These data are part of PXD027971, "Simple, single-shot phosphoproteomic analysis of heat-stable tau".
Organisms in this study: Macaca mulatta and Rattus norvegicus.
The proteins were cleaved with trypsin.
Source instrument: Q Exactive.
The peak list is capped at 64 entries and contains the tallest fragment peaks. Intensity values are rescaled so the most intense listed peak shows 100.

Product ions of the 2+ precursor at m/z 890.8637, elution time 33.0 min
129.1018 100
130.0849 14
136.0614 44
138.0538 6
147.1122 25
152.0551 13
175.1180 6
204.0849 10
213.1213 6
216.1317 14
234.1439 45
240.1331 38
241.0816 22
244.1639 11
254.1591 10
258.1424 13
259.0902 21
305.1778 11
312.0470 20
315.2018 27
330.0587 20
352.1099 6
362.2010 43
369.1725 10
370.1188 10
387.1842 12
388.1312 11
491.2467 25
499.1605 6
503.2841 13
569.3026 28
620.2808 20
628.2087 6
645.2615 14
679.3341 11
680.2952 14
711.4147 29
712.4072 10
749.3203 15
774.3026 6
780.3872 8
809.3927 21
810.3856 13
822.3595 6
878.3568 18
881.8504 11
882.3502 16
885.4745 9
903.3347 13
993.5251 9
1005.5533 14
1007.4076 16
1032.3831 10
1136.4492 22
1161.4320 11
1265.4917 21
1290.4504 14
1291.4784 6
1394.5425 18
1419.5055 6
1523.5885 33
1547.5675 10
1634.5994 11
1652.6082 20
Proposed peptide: KEEEEEEEEEEGASK (very high, 99%)
Modifications: none; Precursor error: -2.3 ppm; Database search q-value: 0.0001; Source protein: Alpha-internexin (Ina, P23565); Species: Rattus norvegicus; Order not fixed by the main ion series: none
Peak annotations: 147.11 [y1], 234.14 [y2], 305.18 [y3], 362.20 [y4], 491.25 [y5], 620.28 [y6], 749.32 [y7], 878.36 [y8], 1007.41 [y9], 1136.45 [y10], 1265.49 [y11], 1394.54 [y12], 1523.59 [y13], 1652.61 [y14], 258.14 [b2], 387.18 [b3], 645.26 [b5], 774.30 [b6], 903.33 [b7], 1032.38 [b8], 1161.43 [b9], 1290.45 [b10], 1419.51 [b11], 1547.57 [b13], 1634.60 [b14], 129.10 [y1-H2O], 130.08 [y1-NH3], 216.13 [y2-H2O], 240.13 [b2-H2O], 369.17 [b3-H2O], 881.85 [parent-H2O 2+], 882.35 [parent-NH3 2+], 241.08 [internal EE-H2O], 259.09 [internal EE], 370.12 [internal EEE-H2O], 388.13 [internal EEE]